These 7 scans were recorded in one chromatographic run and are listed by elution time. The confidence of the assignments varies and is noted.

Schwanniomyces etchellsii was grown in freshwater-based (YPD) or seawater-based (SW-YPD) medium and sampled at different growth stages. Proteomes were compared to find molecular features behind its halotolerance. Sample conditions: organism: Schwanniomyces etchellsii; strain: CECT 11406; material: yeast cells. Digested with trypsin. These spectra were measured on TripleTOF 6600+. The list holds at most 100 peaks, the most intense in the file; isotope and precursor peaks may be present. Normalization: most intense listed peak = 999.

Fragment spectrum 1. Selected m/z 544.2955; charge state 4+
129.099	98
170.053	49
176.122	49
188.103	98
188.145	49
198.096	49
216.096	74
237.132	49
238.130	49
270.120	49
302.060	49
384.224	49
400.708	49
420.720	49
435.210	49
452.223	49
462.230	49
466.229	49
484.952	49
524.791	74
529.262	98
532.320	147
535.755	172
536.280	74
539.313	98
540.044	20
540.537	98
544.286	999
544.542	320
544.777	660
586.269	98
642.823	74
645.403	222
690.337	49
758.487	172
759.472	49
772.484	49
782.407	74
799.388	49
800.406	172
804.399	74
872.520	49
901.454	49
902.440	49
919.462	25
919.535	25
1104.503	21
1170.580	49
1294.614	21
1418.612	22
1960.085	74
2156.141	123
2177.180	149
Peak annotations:
m/z 188.103: a2
m/z 216.096: b2
m/z 435.210: b11+++
m/z 452.223: b4
m/z 466.229: b8++
m/z 532.320: y4
m/z 540.044: p-NH3++++
m/z 645.403: y5
m/z 758.487: y6
Possible peptides:
#1 NTHVHDQVDEKLLLTQKR - 0.90
Mods: none; Monoisotopic mass: 2173.1604 Da; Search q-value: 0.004; Neutral mass: 2173.153 Da; Order not fixed by the main ion series: N1-T2, H3-V4, H5-V8, D9-K11, T15-R18

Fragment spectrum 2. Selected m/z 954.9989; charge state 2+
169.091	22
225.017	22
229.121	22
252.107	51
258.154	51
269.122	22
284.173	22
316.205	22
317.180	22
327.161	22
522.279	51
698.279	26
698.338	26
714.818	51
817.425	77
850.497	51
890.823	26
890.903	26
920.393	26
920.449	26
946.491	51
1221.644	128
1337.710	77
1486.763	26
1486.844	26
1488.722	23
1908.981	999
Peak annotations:
m/z 317.180: b3
m/z 817.425: b14++
m/z 850.497: y7
m/z 946.491: p-NH3++
m/z 1221.644: y10
m/z 1486.763: b13
m/z 1908.981: p
Possible peptides:
#1 SKTEELQNESLKVFEK - 0.90
Mods: none; Monoisotopic mass: 1907.9840 Da; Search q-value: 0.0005; Neutral mass: 1907.983 Da; Order not fixed by the main ion series: S1-T3, E4-L6, Q7-E9, S10-V13, E15-K16

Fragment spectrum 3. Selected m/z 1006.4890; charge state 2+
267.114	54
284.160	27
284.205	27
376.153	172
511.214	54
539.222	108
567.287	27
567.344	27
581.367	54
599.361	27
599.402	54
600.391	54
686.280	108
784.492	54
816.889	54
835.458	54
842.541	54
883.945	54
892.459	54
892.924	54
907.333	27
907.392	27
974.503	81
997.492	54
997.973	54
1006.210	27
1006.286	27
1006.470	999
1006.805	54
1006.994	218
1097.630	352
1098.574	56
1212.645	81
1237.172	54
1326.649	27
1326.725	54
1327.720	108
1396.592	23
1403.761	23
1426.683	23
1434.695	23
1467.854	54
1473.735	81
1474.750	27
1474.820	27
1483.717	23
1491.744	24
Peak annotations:
m/z 376.153: b3
m/z 539.222: b4
m/z 581.367: y5-H2O
m/z 686.280: b5
m/z 784.492: y7
m/z 997.492: p-H2O++
m/z 997.973: p-NH3++
m/z 1097.630: y10
m/z 1212.645: y11
m/z 1396.592: b12-NH3
m/z 1473.735: y13
m/z 1474.750: y13 M+1
Possible peptides:
#1 DIM[Oxidation]YFNDPTDGKPLLEK - 0.90
Mods: oxidation on M3; Monoisotopic mass: 2010.9608 Da; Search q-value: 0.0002; Neutral mass: 2010.963 Da; Order not fixed by the main ion series: D1-M3, P8-D10, G11-K17

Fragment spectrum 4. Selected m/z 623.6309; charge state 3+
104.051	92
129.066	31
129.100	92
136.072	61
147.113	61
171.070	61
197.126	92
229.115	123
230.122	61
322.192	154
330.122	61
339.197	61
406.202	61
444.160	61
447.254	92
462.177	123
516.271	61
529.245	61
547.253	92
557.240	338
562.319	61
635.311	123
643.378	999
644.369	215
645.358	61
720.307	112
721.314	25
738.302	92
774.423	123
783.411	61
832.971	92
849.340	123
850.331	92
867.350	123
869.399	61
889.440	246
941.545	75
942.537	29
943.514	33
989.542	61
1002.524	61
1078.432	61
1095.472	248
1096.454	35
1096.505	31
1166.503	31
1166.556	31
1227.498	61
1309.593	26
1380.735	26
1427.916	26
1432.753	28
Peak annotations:
m/z 104.051: imm(M)
m/z 129.100: y1-H2O
m/z 136.072: imm(Y)
m/z 147.113: y1
m/z 197.126: internal PV
m/z 322.192: y6++
m/z 444.160: b4-H2O
m/z 447.254: y4
m/z 557.240: b5-H2O
m/z 643.378: y6
m/z 720.307: b6-H2O
m/z 721.314: b6-H2O M+1
m/z 738.302: b6
m/z 774.423: y7
m/z 849.340: b7-H2O
m/z 850.331: b7-NH3
m/z 867.350: b7
m/z 889.440: y8
m/z 1002.524: y9
m/z 1078.432: b9-NH3
m/z 1095.472: b9
Possible peptides:
#1 EMSNIYELDMPVSNVK - 0.90
Mods: none; Monoisotopic mass: 1867.8696 Da; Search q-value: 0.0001; Neutral mass: 1867.871 Da; Order not fixed by the main ion series: E1-Y6, P11-V12, S13-V15

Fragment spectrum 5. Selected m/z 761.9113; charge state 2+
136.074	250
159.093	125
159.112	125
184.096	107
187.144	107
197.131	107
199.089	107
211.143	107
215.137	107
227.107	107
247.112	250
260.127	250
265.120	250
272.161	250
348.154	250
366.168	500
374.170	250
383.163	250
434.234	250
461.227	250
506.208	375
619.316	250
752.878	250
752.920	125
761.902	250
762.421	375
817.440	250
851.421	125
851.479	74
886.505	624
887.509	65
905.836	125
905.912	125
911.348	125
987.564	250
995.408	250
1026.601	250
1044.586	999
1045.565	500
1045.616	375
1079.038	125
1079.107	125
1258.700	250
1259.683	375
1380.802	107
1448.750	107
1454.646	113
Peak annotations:
m/z 136.074: imm(Y)
m/z 159.093: imm(W)
m/z 211.143: internal PI
m/z 247.112: b2-H2O
m/z 265.120: b2
m/z 272.161: internal TIG
m/z 348.154: b3-H2O
m/z 366.168: b3
m/z 434.234: y3
m/z 619.316: b6-H2O
m/z 752.920: p-H2O++
m/z 886.505: y7
m/z 887.509: y7 M+1
m/z 987.564: y8
m/z 1044.586: y9
m/z 1258.700: y11
Possible peptides:
#1 YTTIGTPIEITWK - 0.99
Mods: none; Monoisotopic mass: 1521.8079 Da; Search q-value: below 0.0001; Neutral mass: 1521.808 Da; Order not fixed by the main ion series: Y1-T2, P7-I10, T11-K13

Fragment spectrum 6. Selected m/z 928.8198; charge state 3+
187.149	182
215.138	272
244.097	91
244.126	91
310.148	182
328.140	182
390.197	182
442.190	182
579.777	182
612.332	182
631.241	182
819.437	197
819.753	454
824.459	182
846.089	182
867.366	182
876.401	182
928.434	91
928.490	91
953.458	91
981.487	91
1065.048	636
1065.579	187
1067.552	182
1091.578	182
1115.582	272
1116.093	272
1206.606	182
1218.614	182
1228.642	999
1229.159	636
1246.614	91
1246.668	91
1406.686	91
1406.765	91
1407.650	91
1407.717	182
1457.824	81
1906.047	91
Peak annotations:
m/z 215.138: b2
m/z 442.190: internal NPET
m/z 1115.582: y21++
m/z 1116.093: y21++ M+1
m/z 1206.606: y11
m/z 1218.614: b23-NH3++
m/z 1228.642: y23++
m/z 1406.686: y13
Possible peptides:
#1 TLNPETPVQTALLEALADAFNDKNAK - 0.60
Neutral mass: 2783.438 Da

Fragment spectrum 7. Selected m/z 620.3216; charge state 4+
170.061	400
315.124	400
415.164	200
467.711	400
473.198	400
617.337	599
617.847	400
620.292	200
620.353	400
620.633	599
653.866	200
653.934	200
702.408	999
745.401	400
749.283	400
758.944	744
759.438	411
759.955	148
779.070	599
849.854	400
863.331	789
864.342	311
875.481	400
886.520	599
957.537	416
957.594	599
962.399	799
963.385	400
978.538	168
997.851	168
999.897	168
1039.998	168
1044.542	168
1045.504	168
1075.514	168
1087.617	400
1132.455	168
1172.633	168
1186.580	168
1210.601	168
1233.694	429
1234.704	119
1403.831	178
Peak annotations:
m/z 473.198: b9-NH3++
m/z 617.337: y10++
m/z 702.408: y12++
m/z 749.283: b7
m/z 758.944: y13++
m/z 863.331: b8
m/z 886.520: y7
m/z 962.399: b9
m/z 1233.694: y10
m/z 1234.704: y10 M+1
Possible peptides:
#1 GSSDC[Carbamidomethyl]KNNVIGIFEALDELLKR - 0.90
Mods: carbamidomethylation on C5; Monoisotopic mass: 2477.2584 Da; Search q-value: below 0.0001; Neutral mass: 2477.257 Da; Order not fixed by the main ion series: G1-N7, G11-I12, F13-A15, L16-R22